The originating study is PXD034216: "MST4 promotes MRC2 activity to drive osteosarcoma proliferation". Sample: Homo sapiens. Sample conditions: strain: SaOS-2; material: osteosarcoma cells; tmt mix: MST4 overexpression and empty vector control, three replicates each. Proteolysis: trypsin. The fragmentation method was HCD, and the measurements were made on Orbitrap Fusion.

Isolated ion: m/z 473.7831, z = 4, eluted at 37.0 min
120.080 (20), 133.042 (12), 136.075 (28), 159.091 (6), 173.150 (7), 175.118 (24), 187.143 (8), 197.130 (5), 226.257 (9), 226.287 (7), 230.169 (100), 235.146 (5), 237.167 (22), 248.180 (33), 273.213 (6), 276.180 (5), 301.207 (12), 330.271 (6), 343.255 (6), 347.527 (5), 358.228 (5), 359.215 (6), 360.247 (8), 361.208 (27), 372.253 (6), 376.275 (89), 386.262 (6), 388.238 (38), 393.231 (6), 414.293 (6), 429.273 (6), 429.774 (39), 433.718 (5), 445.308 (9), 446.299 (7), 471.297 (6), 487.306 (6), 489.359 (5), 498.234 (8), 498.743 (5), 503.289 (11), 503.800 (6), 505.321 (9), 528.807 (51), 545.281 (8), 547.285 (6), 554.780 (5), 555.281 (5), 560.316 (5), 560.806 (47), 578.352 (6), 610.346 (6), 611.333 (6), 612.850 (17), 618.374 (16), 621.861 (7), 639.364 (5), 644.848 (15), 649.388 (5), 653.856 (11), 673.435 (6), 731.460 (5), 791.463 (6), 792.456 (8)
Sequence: (+229.16)-VK(+229.16)GDM(+15.99)DVSLPK(+229.16)
Chance of being right: 90%
Could also be: (+229.16)-M(+15.99)K(+229.16)GDVDVSLPK(+229.16) (prob. 10%)
Another sequence also explains some of the peaks.
Modified residues: a TMT 6/10/11-plex tag on the N-terminus, a TMT 6/10/11-plex tag on K2, oxidation on M5 and a TMT 6/10/11-plex tag on K11; Molecular formula: C75[13C]12H149N16[15N]3O24S; Calculated monoisotopic mass: 1891.1057 Da; Matched intensity: 39%; Backbone bonds with an ion: 7 of 10; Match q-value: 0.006; Source protein: Neuroblast differentiation-associated protein AHNAK (AHNAK, Q09666); Species: Homo sapiens; Neutral mass: 1891.103 Da
Fragment ions, assuming the first: 376.28: y1; 237.17: y2(2+); 673.44: y4; 429.77: b4(2+); 503.29: b5(2+); 560.81: b6(2+); 610.35: b7(2+); 653.86: b8(2+); 644.85: b8-H2O(2+); 230.17: cleaved tag